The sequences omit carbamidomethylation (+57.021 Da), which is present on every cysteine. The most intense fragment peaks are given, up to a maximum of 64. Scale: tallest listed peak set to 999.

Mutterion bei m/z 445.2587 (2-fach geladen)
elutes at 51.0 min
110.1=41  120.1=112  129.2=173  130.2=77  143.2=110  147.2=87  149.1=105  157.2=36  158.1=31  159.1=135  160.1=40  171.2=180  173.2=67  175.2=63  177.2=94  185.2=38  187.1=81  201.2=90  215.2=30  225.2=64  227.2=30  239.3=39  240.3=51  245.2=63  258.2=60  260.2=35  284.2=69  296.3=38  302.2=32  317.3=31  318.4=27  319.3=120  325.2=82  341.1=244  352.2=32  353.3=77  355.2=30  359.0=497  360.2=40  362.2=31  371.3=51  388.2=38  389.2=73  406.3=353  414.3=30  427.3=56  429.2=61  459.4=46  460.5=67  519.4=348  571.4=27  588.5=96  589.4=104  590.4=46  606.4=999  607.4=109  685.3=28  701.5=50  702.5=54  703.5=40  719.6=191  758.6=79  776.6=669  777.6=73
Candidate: LGLSLSGSR [99%]
Formula: C37H68N12O13 | Calculated mass: 888.5029 Da | Explained intensity: 59% | Backbone bonds with an ion: 7 of 8 | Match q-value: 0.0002 | From protein: peptidylprolyl isomerase (DR_0071, Q9RY79) | Species: Deinococcus radiodurans | Neutral mass: 888.503 Da | Order not shown by the fragments: G7-S8
Marked peaks: 143.2 is a2 | 157.2 is y1-H2O | 171.2 is b2 | 175.2 is y1 | 245.2 is y2-NH3 | 284.2 is b3 | 302.2 is y3-NH3 | 319.3 is y3 | 353.3 is b4-H2O | 371.3 is b4 | 388.2 is y4-H2O | 389.2 is y4-NH3 | 406.3 is y4 | 519.4 is y5 | 571.4 is b6 | 588.5 is y6-H2O | 589.4 is y6-NH3 | 590.4 is y6-NH3 isotope | 606.4 is y6 | 607.4 is y6 isotope | 701.5 is y7-H2O | 702.5 is y7-NH3 | 719.6 is y7 | 758.6 is y8-H2O | 776.6 is y8 | 777.6 is y8 isotope

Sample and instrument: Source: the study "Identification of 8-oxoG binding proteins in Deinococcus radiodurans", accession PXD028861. Sample species: Deinococcus radiodurans R1 = ATCC 13939 = DSM 20539. Recorded for this sample: strain: R1 (ATCC 13939); material: whole-cell lysate; genotype: wild type; treatment: 8-oxoG-modified RNA bait; medium: TGY; time: harvested at OD600 0.8; extract: RNA affinity pull-down eluate. The proteins had been digested by trypsin. Fragmentation technique: HCD. The fragment scans are low resolution (about ±0.5 m/z).